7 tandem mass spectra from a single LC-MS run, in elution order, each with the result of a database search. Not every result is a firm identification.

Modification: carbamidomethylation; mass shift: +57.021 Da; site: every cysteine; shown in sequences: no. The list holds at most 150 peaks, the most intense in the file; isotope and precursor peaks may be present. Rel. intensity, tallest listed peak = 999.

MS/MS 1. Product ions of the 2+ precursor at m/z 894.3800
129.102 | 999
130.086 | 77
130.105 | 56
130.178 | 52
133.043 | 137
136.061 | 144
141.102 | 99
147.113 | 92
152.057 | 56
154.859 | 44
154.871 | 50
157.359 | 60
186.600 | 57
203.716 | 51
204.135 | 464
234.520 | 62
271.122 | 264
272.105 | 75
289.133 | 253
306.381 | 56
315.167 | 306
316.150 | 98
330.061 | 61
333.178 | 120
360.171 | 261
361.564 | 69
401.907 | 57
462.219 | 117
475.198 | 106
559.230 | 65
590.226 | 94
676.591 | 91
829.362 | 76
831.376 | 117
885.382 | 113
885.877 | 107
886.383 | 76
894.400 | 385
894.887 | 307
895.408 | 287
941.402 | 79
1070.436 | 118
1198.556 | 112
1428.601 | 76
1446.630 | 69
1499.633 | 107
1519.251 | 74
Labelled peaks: y1 +K 147.113, y2 +G 204.135, y3 +E 333.178, y4 +E 462.219, y8 941.402, y9 +E 1070.436, y10 +K 1198.556, y12 +DD 1428.601, y13 +A 1499.633, b2 +CK 289.133, b3 +A 360.171, b4 +D 475.198, b5 +D 590.226, y1-H2O 129.102, y1-NH3 130.086, y3-H2O 315.167, y3-NH3 316.150, b2-H2O 271.122, b2-NH3 272.105, b7-H2O 829.362, a1 133.043, precursor-H2O^2 885.382, y1-H2O+i 130.105, precursor-H2O^2+i 885.877, precursor-H2O^2+2i 886.383
Best candidate: CKADDKETCFAEEGK (near certain, 99%)
Chemical formula: C72H114N20O29S2 | From protein: Albumin (ALB, P02768)

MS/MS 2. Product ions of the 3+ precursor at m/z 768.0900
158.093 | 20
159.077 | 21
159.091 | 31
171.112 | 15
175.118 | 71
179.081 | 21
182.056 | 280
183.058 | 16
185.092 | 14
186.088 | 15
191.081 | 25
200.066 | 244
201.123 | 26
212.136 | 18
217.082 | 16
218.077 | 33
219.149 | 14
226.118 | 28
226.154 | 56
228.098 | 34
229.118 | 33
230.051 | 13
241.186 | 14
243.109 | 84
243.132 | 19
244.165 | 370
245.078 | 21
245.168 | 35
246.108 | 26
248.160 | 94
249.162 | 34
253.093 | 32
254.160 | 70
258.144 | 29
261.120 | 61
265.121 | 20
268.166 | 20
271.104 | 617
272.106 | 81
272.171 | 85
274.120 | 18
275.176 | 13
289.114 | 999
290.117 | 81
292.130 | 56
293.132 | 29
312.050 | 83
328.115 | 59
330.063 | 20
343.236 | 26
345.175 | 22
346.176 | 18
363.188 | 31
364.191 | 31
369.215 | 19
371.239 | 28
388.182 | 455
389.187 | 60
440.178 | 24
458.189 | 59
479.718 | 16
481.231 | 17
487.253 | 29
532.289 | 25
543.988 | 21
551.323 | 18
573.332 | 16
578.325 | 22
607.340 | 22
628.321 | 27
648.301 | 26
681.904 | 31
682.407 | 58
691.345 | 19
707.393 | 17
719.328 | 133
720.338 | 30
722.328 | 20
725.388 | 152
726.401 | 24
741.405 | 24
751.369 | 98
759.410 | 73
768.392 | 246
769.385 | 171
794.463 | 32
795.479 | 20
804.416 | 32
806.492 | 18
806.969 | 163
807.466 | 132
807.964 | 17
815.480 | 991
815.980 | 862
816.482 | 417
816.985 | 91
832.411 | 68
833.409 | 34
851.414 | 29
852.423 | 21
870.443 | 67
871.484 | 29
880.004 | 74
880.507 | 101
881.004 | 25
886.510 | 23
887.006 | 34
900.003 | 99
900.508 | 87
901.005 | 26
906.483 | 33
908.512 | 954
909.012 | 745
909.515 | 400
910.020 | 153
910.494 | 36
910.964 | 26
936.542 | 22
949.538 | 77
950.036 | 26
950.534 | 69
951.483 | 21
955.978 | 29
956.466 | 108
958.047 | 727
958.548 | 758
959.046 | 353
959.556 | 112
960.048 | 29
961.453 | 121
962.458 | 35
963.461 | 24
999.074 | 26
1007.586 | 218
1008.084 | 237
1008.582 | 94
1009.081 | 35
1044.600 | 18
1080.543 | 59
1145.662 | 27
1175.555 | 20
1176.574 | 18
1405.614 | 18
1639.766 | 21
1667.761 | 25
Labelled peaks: y1 +R 175.118, y2 +P 272.171, y3 +V 371.239, y12^2 681.904, y15^2 +PGI 815.480, y16^2 +E 880.004, y17^2 +G 908.512, y18^2 +V 958.047, y19^2 +V 1007.586, b2 +(carb)-SS 218.077, b3 +A 289.114, b4 +V 388.182, b5 +V 487.253, y1-NH3 158.093, y2-H2O 254.160, y7-NH3 794.463, y9-NH3 1044.600, y10-NH3 1145.662, y10-NH3^2 573.332, y15-NH3^2 806.969, y16-NH3^2 871.484, y17-NH3^2 900.003, y18-NH3^2 949.538, y19-NH3^2 999.074, b2-H2O 200.066, b3-H2O 271.104, a3 261.120, int. SA 159.077, int. AV 171.112, int. TV 201.123, int. SAV 258.144, int. PGI 268.166, int. PGIT 369.215, b3-H2O+i 272.106, b3+i 290.117, b4+i 389.187, y15-NH3^2+i 807.466, y15-NH3^2+2i 807.964, y15^2+i 815.980, y15^2+2i 816.482, y15^2+3i 816.985, y16^2+i 880.507, y16^2+2i 881.004, y17-NH3^2+i 900.508, y17-NH3^2+2i 901.005, y17^2+i 909.012, y17^2+2i 909.515, y17^2+3i 910.020, y18-NH3^2+i 950.036, y18^2+i 958.548, y18^2+2i 959.046, y18^2+3i 959.556, y19^2+i 1008.084, y19^2+2i 1008.582, y19^2+3i 1009.081
Best candidate: (carb)-SSAVVGEPGITVTHLAVNRVPR (very likely, 90%)
Chemical formula: C99H168N32O31 | From protein: Transketolase (TKT, P29401)

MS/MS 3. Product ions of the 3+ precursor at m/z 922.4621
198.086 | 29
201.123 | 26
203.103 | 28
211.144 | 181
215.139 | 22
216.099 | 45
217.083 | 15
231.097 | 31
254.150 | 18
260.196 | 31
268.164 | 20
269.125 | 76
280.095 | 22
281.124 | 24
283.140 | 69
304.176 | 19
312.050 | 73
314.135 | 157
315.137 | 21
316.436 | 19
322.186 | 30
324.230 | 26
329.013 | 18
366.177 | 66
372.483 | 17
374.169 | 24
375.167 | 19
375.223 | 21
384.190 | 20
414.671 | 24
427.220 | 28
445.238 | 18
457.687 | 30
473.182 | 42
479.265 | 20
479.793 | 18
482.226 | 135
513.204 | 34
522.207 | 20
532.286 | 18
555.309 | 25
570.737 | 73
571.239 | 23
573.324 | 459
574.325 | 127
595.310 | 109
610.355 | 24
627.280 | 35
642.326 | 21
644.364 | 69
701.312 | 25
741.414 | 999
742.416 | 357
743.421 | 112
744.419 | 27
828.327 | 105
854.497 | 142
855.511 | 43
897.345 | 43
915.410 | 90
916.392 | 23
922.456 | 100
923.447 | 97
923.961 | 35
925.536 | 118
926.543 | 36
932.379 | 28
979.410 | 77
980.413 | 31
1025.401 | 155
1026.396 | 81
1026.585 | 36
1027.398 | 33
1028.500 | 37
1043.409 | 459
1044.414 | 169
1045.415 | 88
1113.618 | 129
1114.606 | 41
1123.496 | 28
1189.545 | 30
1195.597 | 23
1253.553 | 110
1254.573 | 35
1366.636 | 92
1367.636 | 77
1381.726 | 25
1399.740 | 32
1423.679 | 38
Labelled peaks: y2 +LK 260.196, y3 +D 375.223, y5 +PT 573.324, y6 +A 644.364, y7 +P 741.414, y8 +I 854.497, y9 +A 925.536, y10 +T 1026.585, y11 +S 1113.618, y14 +GTQ 1399.740, b3 +ALH 322.186, b7 828.327, b7^2 414.671, b9 +SQ 1043.409, b9^2 522.207, b10^2 +P 570.737, b11 +L 1253.553, b11^2 627.280, b12 +I 1366.636, b13 +G 1423.679, y5-H2O 555.309, y14-H2O 1381.726, b3-H2O 304.176, b8-H2O 897.345, b9-CH4SO 979.410, b9-H2O 1025.401, b9-H2O^2 513.204, b11-CH4SO 1189.545, precursor^3 922.456, int. SQ-H2O 198.086, int. PL 211.144, int. SQ 216.099, int. ES 217.083, int. PTD 314.135, int. PLI 324.230, int. LHD 366.177, int. GTQS 374.169, int. PTDL 427.220, int. PAPTD 482.226, int. PAPTDL 595.310, int. PLIGTQ 610.355, int. PTD+i 315.137, b10^2+i 571.239, y5+i 574.325, y7+i 742.416, y7+2i 743.421, y7+3i 744.419, y9+i 926.543, b9-CH4SO+i 980.413, b9-H2O+i 1026.396, b9-H2O+2i 1027.398, b9+i 1044.414, b9+2i 1045.415, b12+i 1367.636
Best candidate: ALHDDM(ox)ESQPLIGTQSTAIPAPTDLK (near certain, 99%)
Chemical formula: C118H193N31O43S | From protein: Fibronectin (FN1, P02751)

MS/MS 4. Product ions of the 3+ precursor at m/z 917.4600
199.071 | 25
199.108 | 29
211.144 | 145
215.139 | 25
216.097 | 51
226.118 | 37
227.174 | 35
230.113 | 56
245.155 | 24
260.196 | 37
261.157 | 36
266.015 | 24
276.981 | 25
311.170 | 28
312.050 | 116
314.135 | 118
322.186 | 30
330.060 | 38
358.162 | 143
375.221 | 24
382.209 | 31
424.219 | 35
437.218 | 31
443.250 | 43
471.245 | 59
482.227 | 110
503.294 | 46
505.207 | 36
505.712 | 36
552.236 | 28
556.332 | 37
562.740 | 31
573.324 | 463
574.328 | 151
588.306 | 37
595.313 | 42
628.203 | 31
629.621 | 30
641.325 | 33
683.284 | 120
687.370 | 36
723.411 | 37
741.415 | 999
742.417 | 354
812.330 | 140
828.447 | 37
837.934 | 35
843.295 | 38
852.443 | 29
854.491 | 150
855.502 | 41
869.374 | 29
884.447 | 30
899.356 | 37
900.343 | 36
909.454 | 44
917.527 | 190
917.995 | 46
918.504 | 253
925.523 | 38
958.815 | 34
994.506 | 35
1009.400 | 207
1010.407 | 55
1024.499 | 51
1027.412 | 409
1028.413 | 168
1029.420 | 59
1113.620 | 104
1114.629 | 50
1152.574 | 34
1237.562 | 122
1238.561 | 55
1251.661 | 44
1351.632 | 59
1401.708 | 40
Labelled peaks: y2 +LK 260.196, y3 +D 375.221, y5 +PT 573.324, y7 +PA 741.415, y8 +I 854.491, y9 +A 925.523, y11 +ST 1113.620, b3 +ALH 322.186, b4 +D 437.218, b5 +D 552.236, b6 +M 683.284, b7 +E 812.330, b8 +S 899.356, b9 +Q 1027.412, b10^2 +P 562.740, b11 +L 1237.562, y7-H2O 723.411, b9-H2O 1009.400, b9-H2O^2 505.207, int. PT 199.108, int. PL 211.144, int. SQ 216.097, int. QP 226.118, int. LI 227.174, int. TQ 230.113, int. PTD 314.135, int. PAPTD 482.227, b9-H2O^2+i 505.712, y5+i 574.328, y7+i 742.417, b9-H2O+i 1010.407, b9+i 1028.413, b9+2i 1029.420, y11+i 1114.629, b11+i 1238.561
Best candidate: ALHDDMESQPLIGTQSTAIPAPTDLK via the M+1 peak (likely, 80%); ALHDDMESQPLIGTQ(deam)STAIPAPTDLK (long shot, 10%)
From protein: Fibronectin (FN1, P02751)

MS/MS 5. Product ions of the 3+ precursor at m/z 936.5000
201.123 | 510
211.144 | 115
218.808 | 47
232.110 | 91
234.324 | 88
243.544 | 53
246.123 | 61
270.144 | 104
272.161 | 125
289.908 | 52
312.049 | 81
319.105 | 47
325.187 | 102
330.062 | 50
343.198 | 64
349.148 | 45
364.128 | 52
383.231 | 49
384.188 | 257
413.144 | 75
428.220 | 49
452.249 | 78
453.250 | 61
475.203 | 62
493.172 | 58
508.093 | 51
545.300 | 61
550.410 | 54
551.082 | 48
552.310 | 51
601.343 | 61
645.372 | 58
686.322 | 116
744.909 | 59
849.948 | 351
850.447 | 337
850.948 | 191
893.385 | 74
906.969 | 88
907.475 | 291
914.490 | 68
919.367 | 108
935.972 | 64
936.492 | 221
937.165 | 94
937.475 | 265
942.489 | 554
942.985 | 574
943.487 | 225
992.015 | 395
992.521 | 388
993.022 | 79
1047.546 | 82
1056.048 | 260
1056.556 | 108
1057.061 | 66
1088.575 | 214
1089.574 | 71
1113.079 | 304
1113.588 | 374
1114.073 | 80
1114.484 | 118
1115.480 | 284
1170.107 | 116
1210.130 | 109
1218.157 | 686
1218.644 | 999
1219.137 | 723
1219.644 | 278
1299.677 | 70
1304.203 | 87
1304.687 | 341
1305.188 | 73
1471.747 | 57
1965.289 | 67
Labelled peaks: y16^2 849.948, y17^2 +N 906.969, y18^2 +A 942.489, y19^2 +V 992.015, y20^2 +Q 1056.048, y21^2 +N 1113.079, y23^2 +PL 1218.157, y25^2 +AT 1304.203, b2 +TV 201.123, b3 +A 272.161, y20-NH3^2 1047.546, b5-H2O 452.249, b9-NH3 907.475, precursor^3 936.492, int. PL 211.144, int. ATP 270.144, int. PLN 325.187, int. ATPL 383.231, int. PLNQV 552.310, y16^2+i 850.447, y16^2+2i 850.948, y18^2+i 942.985, y18^2+2i 943.487, y19^2+i 992.521, y19^2+2i 993.022, y20^2+i 1056.556, y20^2+2i 1057.061, y21^2+i 1113.588
Best candidate: TVATPLNQVANPNSAIFGGARPREEVV (very likely, 90%)
Chemical formula: C122H199N37O39 | From protein: Eukaryotic translation initiation factor 4H (EIF4H, Q15056)

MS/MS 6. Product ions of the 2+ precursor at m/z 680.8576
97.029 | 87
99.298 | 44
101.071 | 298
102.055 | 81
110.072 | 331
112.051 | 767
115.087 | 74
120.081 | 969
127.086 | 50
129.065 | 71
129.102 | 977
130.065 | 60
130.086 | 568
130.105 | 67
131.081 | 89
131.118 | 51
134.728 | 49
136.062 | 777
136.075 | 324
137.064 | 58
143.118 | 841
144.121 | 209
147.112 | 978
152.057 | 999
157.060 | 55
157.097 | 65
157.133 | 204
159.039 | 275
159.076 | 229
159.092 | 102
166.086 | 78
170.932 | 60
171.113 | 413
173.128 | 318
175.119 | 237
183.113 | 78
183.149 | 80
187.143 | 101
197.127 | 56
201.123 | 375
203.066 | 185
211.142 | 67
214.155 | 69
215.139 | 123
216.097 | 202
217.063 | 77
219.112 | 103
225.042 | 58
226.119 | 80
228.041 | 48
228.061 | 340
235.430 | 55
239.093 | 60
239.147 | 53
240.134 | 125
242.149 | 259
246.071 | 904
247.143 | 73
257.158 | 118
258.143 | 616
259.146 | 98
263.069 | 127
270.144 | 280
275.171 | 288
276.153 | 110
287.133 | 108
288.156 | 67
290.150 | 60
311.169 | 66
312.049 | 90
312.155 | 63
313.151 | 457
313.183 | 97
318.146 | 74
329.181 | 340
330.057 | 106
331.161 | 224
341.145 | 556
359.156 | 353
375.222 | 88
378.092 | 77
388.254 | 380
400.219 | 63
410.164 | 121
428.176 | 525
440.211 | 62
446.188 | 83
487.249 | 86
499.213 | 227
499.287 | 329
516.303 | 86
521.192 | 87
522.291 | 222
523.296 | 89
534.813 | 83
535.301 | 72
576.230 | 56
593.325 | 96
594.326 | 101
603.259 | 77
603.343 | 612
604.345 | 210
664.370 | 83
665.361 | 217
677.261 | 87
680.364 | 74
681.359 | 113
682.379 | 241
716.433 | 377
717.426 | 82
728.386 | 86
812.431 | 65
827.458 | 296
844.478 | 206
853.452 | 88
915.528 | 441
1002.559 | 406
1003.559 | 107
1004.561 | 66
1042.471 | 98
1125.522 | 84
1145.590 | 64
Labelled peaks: y1 +K 147.112, y2 +Q 275.171, y3 +L 388.254, y5 +SQ 603.343, y6 +L 716.433, y7 +Q 844.478, y8 +A 915.528, y9 +S 1002.559, b1 +(carb)-D 159.039, b2 +S 246.071, b3 +L 359.156, b4 +S 446.188, y1-H2O 129.102, y1-NH3 130.086, y2-H2O 257.158, y2-NH3 258.143, y4-NH3 499.287, y7-NH3 827.458, y11-NH3^2 593.325, b2-H2O 228.061, b3-H2O 341.145, b4-H2O 428.176, b5-H2O 499.213, a3 331.161, int. SLS-H2O 270.144, int. SAQ 287.133, int. SLS 288.156, int. QLS-H2O 311.169, int. QLS 329.181, int. LSAQ 400.219, immonium Q 101.071, y1-H2O+i 130.105, y2-NH3+i 259.146, y5+i 604.345, y9+i 1003.559, y9+2i 1004.561
Best candidate: (carb)-DSLSAQLSQLQK (near certain, 99%)
Chemical formula: C56H97N17O22 | From protein: Prelamin-A/C (LMNA, P02545)

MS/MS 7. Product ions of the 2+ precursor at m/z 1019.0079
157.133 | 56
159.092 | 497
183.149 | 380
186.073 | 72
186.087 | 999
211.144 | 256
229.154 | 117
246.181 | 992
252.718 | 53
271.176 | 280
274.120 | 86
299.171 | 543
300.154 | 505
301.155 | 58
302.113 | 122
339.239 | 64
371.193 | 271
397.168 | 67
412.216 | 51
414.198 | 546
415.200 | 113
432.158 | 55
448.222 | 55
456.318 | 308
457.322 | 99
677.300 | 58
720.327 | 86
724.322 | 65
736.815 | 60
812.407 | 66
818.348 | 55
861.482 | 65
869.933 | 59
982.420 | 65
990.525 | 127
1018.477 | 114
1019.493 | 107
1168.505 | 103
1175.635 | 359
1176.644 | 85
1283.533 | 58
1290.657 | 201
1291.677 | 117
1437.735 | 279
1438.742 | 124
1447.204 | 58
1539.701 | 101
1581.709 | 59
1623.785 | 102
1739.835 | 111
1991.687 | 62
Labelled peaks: y2 +KV 246.181, y4 +PI 456.318, y8 861.482, y9 +E 990.525, y11 +GK 1175.635, y12 +D 1290.657, y13 +F 1437.735, y14^2 +W 812.407, b2 +(carb)-AA 186.087, b3 +I 299.171, b4 +D 414.198, b14 1581.709, y2-NH3 229.154, a3 271.176, int. PI-CO 183.149, int. PI 211.144, int. DW-CO 274.120, int. AID 300.154, int. DW 302.113, int. PIK 339.239, int. IDW 415.200, immonium W 159.092, int. AID+i 301.155, y4+i 457.322, y11+i 1176.644, y13+i 1438.742
Best candidate: (carb)-AAIDWFDGKEFSGNPIKV (near certain, 99%)
Chemical formula: C94H137N23O28 | From protein: RNA-binding protein FUS (FUS, P35637)

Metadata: Biological source: Homo sapiens. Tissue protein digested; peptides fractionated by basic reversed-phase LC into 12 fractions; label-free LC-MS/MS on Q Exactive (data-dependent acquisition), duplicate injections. Experimental condition: material: lung tissue; clinical group: lung squamous cell carcinoma tumor; method: label-free LC-MS/MS, Q Exactive, basic reversed-phase fractionation; fraction: bRPLC fraction 05. Fragmentation was done with HCD.